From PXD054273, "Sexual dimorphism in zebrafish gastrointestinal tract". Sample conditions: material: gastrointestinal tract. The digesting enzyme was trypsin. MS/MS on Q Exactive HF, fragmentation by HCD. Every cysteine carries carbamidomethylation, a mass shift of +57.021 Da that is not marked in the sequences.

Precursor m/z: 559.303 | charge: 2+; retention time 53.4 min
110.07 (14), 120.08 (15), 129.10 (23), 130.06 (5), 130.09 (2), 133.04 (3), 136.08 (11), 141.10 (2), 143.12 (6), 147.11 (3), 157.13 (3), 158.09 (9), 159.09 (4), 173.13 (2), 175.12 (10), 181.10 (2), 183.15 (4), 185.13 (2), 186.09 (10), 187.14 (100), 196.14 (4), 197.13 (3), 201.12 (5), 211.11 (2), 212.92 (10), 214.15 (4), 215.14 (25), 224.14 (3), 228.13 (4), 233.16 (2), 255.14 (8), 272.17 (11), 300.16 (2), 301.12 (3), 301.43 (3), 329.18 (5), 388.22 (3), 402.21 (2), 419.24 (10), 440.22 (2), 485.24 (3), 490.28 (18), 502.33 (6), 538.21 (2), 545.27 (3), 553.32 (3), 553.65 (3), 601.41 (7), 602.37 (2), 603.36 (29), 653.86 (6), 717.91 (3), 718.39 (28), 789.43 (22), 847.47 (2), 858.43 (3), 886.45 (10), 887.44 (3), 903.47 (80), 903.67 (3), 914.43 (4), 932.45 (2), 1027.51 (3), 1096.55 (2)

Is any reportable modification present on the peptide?
None to report.

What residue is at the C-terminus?
R, arginine.

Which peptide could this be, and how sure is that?
#1 TLNADLAFPR | 99%

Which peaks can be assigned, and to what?
ion	m/z
F immonium	120.08
int LA-CO	157.13
y1-NH3	158.09
y1	175.12
int LA	185.13
int NA	186.09
a2	187.14
b2-H2O	197.13
b2	215.14
int LN	228.13
y2-NH3	255.14
y2	272.17
int ADL	300.16
int NAD	301.12
b3	329.18
y3-NH3	402.21
y3	419.24
y4	490.28
y5	603.36
y6	718.39
y7	789.43
y8	903.47